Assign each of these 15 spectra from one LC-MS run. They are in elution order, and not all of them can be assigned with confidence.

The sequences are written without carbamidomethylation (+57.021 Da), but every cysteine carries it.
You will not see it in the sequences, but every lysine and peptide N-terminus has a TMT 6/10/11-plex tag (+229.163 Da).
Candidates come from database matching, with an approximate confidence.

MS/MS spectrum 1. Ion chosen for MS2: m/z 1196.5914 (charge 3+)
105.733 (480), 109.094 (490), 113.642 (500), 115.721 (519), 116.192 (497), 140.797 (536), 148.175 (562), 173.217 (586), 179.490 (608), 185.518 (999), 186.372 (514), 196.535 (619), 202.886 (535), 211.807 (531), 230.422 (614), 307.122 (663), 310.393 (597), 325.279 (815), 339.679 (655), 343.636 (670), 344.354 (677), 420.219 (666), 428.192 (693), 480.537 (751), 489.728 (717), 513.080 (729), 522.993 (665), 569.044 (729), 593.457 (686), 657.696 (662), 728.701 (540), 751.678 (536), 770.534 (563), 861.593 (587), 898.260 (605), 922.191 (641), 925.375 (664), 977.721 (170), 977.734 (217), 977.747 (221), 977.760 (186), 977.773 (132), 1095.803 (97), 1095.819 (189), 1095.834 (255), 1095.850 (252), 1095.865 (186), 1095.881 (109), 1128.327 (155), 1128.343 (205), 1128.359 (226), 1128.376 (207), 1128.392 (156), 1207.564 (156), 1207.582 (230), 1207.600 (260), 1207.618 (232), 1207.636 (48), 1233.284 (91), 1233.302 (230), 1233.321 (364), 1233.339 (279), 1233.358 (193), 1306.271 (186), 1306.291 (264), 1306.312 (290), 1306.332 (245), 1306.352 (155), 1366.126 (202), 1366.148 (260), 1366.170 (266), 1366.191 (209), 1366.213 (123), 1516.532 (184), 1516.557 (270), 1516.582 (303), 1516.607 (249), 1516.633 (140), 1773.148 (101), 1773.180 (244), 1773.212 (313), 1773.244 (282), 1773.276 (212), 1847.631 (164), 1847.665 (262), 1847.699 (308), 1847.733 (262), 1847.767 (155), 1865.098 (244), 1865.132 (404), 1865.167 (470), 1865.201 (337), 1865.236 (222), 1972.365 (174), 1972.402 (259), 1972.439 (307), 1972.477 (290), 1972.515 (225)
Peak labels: no assignments
Best match: unassigned
Precursor neutral mass: 3586.752 Da

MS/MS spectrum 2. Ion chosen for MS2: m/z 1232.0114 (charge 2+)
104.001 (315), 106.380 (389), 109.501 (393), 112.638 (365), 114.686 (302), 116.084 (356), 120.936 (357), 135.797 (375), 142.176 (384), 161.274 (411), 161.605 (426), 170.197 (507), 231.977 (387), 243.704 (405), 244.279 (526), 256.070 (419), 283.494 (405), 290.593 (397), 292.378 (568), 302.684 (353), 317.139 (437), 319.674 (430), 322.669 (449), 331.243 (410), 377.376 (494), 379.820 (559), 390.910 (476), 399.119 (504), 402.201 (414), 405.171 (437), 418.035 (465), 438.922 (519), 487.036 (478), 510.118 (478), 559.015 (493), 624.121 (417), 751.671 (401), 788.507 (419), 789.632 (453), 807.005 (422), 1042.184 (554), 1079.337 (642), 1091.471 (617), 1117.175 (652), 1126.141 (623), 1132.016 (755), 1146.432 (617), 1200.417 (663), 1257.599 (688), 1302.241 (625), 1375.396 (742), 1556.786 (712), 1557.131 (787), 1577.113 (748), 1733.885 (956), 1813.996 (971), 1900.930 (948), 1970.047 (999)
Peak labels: no assignments
Best match: not identified
Precursor neutral mass: 2462.008 Da

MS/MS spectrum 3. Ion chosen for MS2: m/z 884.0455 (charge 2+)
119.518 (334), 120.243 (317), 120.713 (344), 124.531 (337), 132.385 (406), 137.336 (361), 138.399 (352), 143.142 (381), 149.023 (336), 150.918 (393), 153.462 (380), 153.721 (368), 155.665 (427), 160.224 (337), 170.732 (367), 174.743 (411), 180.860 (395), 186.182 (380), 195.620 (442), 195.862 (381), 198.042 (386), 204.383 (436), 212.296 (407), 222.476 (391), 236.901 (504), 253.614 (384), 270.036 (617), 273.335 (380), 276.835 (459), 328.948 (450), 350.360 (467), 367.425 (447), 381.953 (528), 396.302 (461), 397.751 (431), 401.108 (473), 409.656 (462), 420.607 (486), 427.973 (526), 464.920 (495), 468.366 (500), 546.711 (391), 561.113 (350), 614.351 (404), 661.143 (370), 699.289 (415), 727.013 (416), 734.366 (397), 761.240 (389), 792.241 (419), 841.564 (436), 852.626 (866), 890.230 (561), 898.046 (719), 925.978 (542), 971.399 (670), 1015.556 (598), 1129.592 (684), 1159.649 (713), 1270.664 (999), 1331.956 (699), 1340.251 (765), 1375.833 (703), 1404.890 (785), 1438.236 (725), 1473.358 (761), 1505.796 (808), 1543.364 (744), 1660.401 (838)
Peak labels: no assignments
Best match: not identified
Precursor neutral mass: 1766.076 Da

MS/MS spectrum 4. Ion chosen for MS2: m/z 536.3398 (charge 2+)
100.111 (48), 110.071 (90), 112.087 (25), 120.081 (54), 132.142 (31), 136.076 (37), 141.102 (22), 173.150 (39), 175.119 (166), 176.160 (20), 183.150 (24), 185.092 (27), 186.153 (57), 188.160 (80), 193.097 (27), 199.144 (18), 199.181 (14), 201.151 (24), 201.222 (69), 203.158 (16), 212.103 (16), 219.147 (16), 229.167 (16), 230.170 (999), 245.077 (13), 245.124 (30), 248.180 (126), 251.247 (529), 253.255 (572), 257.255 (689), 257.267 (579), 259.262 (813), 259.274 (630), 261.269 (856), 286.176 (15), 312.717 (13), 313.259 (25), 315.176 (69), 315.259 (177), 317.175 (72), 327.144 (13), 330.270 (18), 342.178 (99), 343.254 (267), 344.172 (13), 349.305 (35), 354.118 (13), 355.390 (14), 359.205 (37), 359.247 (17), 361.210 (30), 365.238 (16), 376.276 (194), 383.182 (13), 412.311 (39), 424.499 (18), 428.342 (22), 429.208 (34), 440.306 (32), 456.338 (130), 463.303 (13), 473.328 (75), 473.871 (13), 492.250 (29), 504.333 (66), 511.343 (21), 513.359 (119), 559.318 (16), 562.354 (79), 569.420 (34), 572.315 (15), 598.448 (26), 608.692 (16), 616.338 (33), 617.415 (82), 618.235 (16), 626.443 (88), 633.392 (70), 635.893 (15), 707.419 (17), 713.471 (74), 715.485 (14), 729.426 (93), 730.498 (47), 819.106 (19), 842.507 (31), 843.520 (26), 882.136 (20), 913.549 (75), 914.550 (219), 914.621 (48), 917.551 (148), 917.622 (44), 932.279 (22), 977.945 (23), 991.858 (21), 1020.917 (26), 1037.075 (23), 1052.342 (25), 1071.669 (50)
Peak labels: 175.12 is y1 +R, 359.21 is y3 +PS, 559.32 is y5 +LS, 616.34 is y6 +G, 729.43 is y7 +L, 343.25 is b1 +I, 456.34 is b2 +L, 513.36 is b3 +G, 626.44 is b4 +L, 713.47 is b5 +S, 245.12 is y2-17, 342.18 is y3-17, 429.21 is y4-17, 315.26 is a1, 428.34 is a2, 598.45 is a4, 1071.67 is precursor, 112.09 is Imm-R-17, 230.17 is cleaved tag
Best match: ILGLSPSR
Conf.: moderate
Precursor neutral mass: 1070.665 Da

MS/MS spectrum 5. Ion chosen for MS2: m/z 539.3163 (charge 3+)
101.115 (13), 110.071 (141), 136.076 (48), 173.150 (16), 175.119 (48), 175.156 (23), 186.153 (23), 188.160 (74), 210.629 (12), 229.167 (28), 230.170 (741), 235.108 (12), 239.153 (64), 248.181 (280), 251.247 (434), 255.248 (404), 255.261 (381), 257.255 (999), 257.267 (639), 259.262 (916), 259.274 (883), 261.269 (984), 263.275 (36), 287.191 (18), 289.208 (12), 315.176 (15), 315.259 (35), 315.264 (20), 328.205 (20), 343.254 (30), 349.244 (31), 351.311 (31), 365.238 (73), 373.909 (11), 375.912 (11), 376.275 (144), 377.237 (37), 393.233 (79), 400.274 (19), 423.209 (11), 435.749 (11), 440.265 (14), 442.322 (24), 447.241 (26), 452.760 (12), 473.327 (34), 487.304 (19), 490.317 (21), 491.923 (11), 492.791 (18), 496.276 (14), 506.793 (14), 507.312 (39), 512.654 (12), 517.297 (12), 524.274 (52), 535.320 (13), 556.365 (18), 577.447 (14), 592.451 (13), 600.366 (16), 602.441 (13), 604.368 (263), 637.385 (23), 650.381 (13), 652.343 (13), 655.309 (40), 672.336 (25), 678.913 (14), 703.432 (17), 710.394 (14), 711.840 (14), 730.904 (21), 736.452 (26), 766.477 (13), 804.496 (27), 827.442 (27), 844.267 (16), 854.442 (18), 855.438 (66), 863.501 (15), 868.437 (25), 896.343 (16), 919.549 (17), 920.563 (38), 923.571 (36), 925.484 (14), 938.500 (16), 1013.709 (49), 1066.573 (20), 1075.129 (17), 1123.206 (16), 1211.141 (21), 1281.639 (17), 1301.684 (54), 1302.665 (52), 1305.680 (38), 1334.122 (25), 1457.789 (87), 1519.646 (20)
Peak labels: 376.28 is y1 +K, 507.31 is y2 +M, 604.37 is y3 +P, 393.23 is b1 +Y, 524.27 is b2 +M, 655.31 is b3 +M, 506.79 is b4^2+ +K, 365.24 is a1, 496.28 is a2, 136.08 is Imm-Y, 230.17 is cleaved tag
Best match: YMMKPMK
Conf.: moderate
Precursor neutral mass: 1614.927 Da

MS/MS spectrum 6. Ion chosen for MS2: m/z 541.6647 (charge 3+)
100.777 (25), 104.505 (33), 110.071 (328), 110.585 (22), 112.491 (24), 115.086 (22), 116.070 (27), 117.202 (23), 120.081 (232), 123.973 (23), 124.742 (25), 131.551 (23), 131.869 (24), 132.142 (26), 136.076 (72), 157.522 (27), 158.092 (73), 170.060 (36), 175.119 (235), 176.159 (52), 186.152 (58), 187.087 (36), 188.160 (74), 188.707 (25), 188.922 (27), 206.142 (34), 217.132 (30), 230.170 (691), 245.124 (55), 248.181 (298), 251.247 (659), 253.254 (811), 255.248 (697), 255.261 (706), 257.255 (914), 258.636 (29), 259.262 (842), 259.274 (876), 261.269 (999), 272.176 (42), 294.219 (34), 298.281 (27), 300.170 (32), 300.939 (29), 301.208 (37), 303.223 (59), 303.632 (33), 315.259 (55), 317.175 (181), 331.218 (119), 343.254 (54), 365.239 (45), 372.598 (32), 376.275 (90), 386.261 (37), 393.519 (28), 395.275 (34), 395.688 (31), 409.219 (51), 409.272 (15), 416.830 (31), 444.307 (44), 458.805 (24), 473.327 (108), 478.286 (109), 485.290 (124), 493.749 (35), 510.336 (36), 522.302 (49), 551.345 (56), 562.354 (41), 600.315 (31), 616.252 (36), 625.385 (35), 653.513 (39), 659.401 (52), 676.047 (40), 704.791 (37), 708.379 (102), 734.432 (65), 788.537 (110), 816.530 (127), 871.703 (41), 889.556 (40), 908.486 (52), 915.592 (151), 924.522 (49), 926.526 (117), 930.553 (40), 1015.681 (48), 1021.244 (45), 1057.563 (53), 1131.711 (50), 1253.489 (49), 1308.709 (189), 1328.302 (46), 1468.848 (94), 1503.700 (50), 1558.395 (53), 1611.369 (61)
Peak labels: 175.12 is y1 +R, 409.22 is y3 +FS, 522.30 is y4 +L, 708.38 is y5 +W, 908.49 is y7 +TV, 294.22 is b1^2+ +K, 816.53 is b3 +QT, 915.59 is b4 +V, 551.35 is b5^2+ +W, 158.09 is y1-17, 245.12 is y2-17, 788.54 is a3, 120.08 is Imm-F, 230.17 is cleaved tag
Best match: KQTVWLFSR
Conf.: high
Monoisotopic mass: 1621.9710 Da | Cleavages seen: 7 of 8 | Precursor neutral mass: 1621.972 Da | Order not shown by the fragments: F7-S8

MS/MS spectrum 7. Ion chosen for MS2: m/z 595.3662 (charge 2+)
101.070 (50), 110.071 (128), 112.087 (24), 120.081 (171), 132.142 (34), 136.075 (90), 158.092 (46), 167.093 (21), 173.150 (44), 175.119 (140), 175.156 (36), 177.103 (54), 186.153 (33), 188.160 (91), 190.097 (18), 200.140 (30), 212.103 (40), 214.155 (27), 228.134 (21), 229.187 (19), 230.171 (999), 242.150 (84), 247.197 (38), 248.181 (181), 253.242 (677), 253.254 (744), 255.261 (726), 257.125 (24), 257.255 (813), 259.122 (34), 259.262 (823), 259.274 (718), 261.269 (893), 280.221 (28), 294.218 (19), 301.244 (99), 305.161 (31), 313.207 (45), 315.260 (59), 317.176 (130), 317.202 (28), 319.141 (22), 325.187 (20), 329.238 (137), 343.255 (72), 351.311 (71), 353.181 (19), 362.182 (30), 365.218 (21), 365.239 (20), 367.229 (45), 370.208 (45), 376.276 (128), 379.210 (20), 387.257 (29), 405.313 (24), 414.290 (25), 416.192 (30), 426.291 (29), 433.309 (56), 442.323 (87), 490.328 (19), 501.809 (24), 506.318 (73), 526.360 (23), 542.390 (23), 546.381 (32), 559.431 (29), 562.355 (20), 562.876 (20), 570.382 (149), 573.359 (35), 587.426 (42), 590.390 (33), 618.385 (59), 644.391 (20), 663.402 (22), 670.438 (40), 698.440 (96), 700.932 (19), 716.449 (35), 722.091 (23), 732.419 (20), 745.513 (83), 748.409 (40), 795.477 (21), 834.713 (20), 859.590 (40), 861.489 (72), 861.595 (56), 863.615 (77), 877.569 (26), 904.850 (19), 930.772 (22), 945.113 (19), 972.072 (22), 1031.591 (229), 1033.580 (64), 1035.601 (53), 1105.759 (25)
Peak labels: 175.12 is y1 +R, 379.21 is y3 +GF, 748.41 is y6 +QQI, 861.49 is y7 +L, 329.24 is b1 +V, 442.32 is b2 +L, 570.38 is b3 +Q, 698.44 is b4 +Q, 158.09 is y1-17, 305.16 is y2-17, 362.18 is y3-17, 301.24 is a1, 542.39 is a3, 101.07 is Imm-Q, 112.09 is Imm-R-17, 120.08 is Imm-F, 230.17 is cleaved tag
Best match: VLQQIGFR
Conf.: moderate
Precursor neutral mass: 1188.718 Da

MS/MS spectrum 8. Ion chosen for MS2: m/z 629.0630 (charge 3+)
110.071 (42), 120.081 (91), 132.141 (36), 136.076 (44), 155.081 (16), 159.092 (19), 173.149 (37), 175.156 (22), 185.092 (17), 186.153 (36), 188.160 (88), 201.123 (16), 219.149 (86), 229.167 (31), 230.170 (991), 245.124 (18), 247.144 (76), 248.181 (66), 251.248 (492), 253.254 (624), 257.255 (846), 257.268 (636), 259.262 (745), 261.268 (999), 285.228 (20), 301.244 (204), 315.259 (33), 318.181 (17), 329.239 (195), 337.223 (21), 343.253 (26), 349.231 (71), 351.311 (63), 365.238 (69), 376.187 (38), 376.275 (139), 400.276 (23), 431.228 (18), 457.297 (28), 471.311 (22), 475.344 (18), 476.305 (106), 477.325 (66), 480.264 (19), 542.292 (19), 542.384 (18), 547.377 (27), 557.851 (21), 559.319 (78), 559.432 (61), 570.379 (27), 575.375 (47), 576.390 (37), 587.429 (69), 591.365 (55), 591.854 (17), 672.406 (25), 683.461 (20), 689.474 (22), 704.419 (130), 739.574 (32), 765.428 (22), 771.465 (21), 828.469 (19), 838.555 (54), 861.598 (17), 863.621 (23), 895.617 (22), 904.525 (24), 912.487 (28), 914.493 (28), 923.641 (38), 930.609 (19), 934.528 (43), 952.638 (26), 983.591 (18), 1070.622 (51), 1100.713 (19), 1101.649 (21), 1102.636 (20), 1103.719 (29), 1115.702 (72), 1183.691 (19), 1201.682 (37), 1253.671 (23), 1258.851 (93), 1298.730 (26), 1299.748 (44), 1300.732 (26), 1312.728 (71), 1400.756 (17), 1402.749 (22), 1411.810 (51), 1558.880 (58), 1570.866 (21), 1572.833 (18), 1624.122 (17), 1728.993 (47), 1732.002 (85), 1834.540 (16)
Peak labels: 559.32 is y5, 672.41 is y6 +L, 771.47 is y7 +V, 934.53 is y8 +Y, 1201.68 is y11 +PGI, 1298.73 is y12 +P, 587.43 is b1 +K, 838.56 is b4 +PPG, 557.85 is b6^2+ +IY, 245.12 is y2-17, 542.29 is y5-17, 1183.69 is y11-18, 559.43 is a1, 136.08 is Imm-Y, 230.17 is cleaved tag
Best match: KPPGIYVLPSLSR
Conf.: moderate
Precursor neutral mass: 1884.167 Da

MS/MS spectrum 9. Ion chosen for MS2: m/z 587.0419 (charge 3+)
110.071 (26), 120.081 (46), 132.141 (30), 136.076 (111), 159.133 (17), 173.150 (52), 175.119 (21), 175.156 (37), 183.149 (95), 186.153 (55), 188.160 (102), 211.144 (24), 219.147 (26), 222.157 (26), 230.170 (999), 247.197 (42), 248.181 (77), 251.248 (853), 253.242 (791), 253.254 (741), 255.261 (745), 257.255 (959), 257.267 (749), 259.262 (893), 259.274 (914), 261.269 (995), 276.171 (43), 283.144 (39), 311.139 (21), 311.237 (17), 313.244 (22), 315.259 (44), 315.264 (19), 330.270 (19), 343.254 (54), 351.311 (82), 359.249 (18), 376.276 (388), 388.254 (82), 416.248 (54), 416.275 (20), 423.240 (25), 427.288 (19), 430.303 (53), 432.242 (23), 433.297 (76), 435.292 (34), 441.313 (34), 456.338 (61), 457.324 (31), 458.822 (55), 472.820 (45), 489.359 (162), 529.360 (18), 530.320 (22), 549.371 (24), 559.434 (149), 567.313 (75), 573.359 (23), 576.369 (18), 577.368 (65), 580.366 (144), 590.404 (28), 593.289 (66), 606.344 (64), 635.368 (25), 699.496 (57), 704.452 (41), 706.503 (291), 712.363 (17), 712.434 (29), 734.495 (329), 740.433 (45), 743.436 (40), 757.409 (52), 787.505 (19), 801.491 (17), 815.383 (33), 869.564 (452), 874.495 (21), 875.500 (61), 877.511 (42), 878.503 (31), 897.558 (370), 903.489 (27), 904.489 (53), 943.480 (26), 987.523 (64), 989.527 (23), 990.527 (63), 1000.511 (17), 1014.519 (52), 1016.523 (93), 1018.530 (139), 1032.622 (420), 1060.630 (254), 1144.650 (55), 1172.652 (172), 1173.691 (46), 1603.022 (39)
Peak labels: 376.28 is y1 +K, 489.36 is y2 +I, 699.50 is y4 +LP, 734.50 is b2 +KF, 897.56 is b3 +Y, 1060.63 is b4 +Y, 359.25 is y1-17, 559.43 is a1, 706.50 is a2, 869.56 is a3, 1032.62 is a4, 120.08 is Imm-F, 136.08 is Imm-Y, 230.17 is cleaved tag
Best match: KFYYLPIK
Conf.: moderate
Precursor neutral mass: 1758.104 Da

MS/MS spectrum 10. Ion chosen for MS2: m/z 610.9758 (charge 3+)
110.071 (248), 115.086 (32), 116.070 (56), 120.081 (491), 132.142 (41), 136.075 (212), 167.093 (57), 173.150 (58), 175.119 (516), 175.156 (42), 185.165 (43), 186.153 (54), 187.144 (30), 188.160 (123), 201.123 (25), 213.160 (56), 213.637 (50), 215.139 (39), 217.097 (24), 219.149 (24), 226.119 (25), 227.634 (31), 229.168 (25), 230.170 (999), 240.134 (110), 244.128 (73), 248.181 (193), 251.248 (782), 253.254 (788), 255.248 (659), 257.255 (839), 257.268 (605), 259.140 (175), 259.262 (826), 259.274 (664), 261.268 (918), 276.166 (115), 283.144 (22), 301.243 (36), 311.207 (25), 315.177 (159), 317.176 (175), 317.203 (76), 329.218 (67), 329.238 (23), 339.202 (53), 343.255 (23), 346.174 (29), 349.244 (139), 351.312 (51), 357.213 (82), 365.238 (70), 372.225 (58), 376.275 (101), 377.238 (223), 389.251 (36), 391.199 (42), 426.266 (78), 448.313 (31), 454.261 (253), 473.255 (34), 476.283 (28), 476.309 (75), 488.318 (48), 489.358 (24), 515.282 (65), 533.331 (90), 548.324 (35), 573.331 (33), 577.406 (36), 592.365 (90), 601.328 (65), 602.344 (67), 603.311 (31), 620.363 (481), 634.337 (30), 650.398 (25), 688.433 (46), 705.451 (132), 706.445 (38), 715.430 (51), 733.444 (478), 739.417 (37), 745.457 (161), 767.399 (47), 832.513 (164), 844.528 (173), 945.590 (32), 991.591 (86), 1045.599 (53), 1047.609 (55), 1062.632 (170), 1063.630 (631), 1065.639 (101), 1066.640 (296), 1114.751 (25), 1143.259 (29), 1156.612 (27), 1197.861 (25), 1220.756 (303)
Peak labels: 175.12 is y1 +R, 276.17 is y2 +T, 476.28 is y4 +IS, 767.40 is y7 +FSG, 317.20 is b1 +S, 454.26 is b2 +H, 227.63 is b2^2+, 601.33 is b3 +F, 259.14 is y2-17, 346.17 is y3-17, 603.31 is y6-17, 426.27 is a2, 573.33 is a3, 110.07 is Imm-H, 120.08 is Imm-F, 136.08 is Imm-Y, 230.17 is cleaved tag
Best match: SHFYNWFSGISTR
Conf.: low
Precursor neutral mass: 1829.906 Da
Another precursor seems to contribute: FVGSIVLTR, 2+, precursor 610.88. Ions: 389.25 is y3, 476.31 is b2, 488.32 is y4, 533.33 is b3, 620.36 is b4, 688.43 is y6, 733.44 is b5, 745.46 is y7, 832.51 is b6, 844.53 is y8

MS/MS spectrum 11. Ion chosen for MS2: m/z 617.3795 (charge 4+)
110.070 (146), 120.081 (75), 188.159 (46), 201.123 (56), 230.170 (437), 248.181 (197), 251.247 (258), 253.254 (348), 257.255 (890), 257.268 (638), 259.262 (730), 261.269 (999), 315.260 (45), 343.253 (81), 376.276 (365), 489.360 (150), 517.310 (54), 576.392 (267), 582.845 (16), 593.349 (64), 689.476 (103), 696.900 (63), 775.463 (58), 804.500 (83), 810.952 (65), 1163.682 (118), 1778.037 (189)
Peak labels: no assignments
Best match: no reliable match
Precursor neutral mass: 2465.489 Da

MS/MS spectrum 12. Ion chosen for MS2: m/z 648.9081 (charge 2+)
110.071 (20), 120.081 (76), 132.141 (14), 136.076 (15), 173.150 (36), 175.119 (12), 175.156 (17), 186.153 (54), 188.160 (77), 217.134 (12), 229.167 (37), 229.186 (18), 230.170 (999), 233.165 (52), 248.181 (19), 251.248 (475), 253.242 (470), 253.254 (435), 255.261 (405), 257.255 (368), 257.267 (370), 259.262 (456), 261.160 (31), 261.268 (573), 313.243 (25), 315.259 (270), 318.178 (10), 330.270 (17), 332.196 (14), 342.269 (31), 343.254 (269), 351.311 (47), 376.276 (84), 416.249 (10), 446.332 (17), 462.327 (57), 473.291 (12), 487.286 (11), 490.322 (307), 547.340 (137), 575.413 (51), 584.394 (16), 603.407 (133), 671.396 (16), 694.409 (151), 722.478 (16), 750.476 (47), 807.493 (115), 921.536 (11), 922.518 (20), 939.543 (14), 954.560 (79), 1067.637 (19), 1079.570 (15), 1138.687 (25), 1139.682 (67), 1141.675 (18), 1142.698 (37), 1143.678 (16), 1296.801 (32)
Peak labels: 376.28 is y1 +K, 603.41 is y3 +IN, 750.48 is y4 +F, 954.56 is y6 +FG, 343.25 is b1 +L, 490.32 is b2 +F, 547.34 is b3 +G, 694.41 is b4 +F, 807.49 is b5 +I, 921.54 is b6 +N, 473.29 is y2-17, 315.26 is a1, 462.33 is a2, 1296.80 is precursor, 318.18 is int. GFI, 120.08 is Imm-F, 230.17 is cleaved tag
Best match: LFGFINK
Conf.: very low
Alternatives: FLGFINK, very low
The peaks leave doubt about the order of one residue pair.
Precursor neutral mass: 1295.802 Da

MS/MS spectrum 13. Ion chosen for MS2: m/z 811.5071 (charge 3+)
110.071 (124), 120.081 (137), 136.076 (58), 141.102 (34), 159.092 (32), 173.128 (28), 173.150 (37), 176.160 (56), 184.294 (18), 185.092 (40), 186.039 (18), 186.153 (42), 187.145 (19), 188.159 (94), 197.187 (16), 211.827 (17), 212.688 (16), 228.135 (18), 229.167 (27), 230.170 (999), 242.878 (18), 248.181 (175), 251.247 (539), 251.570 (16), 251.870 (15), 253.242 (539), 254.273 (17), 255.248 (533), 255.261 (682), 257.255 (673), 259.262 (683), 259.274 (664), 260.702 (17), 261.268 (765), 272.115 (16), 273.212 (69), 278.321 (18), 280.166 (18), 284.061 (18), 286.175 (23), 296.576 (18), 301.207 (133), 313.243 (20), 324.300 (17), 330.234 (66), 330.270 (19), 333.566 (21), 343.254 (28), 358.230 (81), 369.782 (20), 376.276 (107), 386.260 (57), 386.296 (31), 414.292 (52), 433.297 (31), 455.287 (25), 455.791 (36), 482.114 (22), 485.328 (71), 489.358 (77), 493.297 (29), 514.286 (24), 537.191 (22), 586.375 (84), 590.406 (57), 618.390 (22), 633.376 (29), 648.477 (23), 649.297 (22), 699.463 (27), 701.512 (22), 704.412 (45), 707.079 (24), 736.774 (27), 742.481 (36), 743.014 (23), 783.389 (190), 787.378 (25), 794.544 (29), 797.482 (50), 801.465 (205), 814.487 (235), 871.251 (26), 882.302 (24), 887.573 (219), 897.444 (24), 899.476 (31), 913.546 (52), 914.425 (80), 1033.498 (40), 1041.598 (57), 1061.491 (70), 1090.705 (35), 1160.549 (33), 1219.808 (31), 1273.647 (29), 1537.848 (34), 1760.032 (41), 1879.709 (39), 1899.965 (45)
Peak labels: 376.28 is y1 +K, 489.36 is y2 +L, 590.41 is y3 +T, 887.57 is y6 +PSI, 301.21 is b1 +A, 414.29 is b2 +L, 485.33 is b3 +A, 586.38 is b4 +T, 699.46 is b5 +L, 814.49 is b6 +D, 913.55 is b7 +V, 273.21 is a1, 386.30 is a2, 120.08 is Imm-F, 230.17 is cleaved tag
Best match: ALATLDVQFKPSITLK
Conf.: high
Monoisotopic mass: 2431.5023 Da | Cleavages seen: 11 of 15 | Source protein: Ig-like domain-containing protein (MGAL_10B017501, A0A8B6CLI5) | Location: 212-227 | Precursor neutral mass: 2431.499 Da | Order not shown by the fragments: Q8-K10, P11-I13
Another precursor seems to contribute: QYFDMFVLKPAAEGK, 3+, precursor 811.13. Ions: 433.30 is y2, 633.38 is y4, 704.41 is y5, 783.39 is b4, 801.47 is y6, 914.43 is b5, 1061.49 is b6, 1273.65 is b8

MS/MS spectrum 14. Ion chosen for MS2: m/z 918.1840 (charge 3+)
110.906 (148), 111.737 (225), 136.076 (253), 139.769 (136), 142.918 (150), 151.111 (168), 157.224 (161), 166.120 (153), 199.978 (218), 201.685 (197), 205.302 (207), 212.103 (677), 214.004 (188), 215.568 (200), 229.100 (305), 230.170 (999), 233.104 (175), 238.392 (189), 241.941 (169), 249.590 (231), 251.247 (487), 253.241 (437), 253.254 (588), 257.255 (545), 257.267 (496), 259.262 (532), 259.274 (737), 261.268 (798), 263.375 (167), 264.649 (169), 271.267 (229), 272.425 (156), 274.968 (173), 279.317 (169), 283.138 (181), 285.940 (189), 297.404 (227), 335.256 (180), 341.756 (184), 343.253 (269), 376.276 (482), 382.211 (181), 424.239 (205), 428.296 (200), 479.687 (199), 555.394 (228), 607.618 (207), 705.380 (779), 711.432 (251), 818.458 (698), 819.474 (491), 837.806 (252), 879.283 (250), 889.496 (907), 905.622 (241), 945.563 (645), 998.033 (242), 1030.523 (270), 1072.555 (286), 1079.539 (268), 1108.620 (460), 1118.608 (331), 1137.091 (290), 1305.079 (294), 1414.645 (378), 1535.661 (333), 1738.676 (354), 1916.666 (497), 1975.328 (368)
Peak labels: 376.28 is y1 +K, 945.56 is y6, 1108.62 is y7 +Y, 343.25 is b1 +L, 705.38 is b5, 818.46 is b6 +L, 889.50 is b7 +A, 1118.61 is b10 +GAT, 136.08 is Imm-Y, 230.17 is cleaved tag
Best match: LMSGSLAGATAQTIIYPMEVLK
Conf.: high
Monoisotopic mass: 2751.5320 Da | Cleavages seen: 8 of 21 | Source protein: Solute carrier family 25 (Mitochondrial phosphate transporter), member 23/24/25/41 (MGAL_10B016271, A0A8B6GJA5) | Location: 385-406 | Precursor neutral mass: 2751.530 Da | Order not shown by the fragments: M2-S5, G8-T10, A11-I15, P17-L21

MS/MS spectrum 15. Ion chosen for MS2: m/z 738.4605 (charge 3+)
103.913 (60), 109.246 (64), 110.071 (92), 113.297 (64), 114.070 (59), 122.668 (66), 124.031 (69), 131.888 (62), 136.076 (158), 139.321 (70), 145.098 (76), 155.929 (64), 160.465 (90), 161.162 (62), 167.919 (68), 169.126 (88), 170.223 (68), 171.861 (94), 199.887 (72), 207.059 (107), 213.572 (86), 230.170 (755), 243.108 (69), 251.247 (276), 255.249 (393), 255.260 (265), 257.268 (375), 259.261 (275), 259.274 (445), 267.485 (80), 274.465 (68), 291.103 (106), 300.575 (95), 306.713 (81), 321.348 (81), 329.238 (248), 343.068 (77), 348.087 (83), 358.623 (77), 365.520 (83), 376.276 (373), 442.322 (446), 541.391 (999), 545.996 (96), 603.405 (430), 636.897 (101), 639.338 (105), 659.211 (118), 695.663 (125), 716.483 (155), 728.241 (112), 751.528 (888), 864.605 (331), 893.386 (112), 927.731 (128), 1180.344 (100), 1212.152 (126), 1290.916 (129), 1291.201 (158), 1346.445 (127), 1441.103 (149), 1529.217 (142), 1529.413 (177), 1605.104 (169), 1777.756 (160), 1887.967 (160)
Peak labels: 376.28 is y1 +K, 603.41 is y3 +NL, 716.48 is y4 +I, 329.24 is b1 +V, 442.32 is b2 +I, 541.39 is b3 +V, 751.53 is b5 +PL, 864.61 is b6 +I, 136.08 is Imm-Y, 230.17 is cleaved tag
Best match: VIVPLILDQNYINLK
Conf.: high
Monoisotopic mass: 2212.3601 Da | Cleavages seen: 8 of 14 | Source protein: Cyclin-L1 (MGAL_10B093292, A0A8B6DQR9) | Location: 131-145 | Precursor neutral mass: 2212.360 Da | Order not shown by the fragments: P4-L5, L7-Y11, N13-L14

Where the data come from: The material is from Mytilus galloprovincialis. Sample conditions: material: oocytes; multiplexed conditions: seawater control, DMSO 1.5 M, ethylene glycol 1.5 M, each cryoprotectant with flash freezing or monitored slow freezing; fraction: 8. The digestion used trypsin. Acquisition was done on LTQ Orbitrap Elite.